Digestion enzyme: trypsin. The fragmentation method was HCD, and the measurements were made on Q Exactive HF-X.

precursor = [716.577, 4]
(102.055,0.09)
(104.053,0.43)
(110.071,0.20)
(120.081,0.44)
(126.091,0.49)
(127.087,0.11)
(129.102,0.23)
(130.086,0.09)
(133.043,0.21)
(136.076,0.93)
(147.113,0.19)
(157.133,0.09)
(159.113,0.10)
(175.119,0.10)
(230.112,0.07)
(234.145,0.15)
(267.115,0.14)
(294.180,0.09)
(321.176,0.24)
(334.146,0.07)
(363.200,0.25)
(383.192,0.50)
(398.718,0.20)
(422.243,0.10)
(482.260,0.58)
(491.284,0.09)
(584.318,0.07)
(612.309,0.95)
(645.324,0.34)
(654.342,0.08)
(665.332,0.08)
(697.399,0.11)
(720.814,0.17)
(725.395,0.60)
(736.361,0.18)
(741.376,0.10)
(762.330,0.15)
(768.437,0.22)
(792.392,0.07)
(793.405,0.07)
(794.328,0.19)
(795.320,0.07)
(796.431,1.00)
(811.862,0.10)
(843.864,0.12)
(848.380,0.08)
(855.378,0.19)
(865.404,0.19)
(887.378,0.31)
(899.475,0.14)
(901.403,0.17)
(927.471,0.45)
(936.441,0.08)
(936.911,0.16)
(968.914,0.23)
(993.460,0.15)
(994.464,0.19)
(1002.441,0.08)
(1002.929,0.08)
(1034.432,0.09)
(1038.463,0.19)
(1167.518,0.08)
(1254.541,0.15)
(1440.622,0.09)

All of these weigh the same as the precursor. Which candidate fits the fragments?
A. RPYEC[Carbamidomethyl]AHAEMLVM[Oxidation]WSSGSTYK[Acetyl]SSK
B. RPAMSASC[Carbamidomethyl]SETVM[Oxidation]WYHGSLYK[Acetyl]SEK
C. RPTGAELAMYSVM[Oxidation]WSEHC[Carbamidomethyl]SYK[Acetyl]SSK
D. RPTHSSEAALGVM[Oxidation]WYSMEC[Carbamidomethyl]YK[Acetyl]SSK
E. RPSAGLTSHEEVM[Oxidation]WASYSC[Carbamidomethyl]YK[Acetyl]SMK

The peptide is RPTGAELAMYSVM[Oxidation]WSEHC[Carbamidomethyl]SYK[Acetyl]SSK (C). Matched b and y ions by option: 6 for A, 2 for B, 24 for C, 7 for D and 1 for E.

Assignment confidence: 99%
Fragment matches: 102.055 imm. E | 104.053 imm. M | 110.071 imm. H | 126.091 imm. K(ac)-17 | 129.102 y1-18 | 130.086 y1-17 | 133.043 imm. C(cam) | 136.076 imm. Y | 147.113 y1 | 230.112 int TGA | 234.145 y2 | 321.176 y3 | 363.200 b7^2 | 398.718 b8^2 | 491.284 y4 | 584.318 a6 | 612.309 b6 | 654.342 y5 | 697.399 a7 | 720.814 y11^2 | 725.395 b7 | 741.376 y6 | 762.330 y12-64^2 | 768.437 a8 | 794.328 y12^2 | 796.431 b8 | 811.862 y13-64^2 | 843.864 y13^2 | 848.380 b21^3 | 855.378 y14-64^2 | 887.378 y14^2 | 899.475 a9 | 901.403 y7 | 927.471 b9 | 936.911 y15-64^2 | 968.914 y15^2 | 1034.432 y16^2 | 1038.463 y8 | 1167.518 y9 | 1254.541 y10 | 1440.622 y11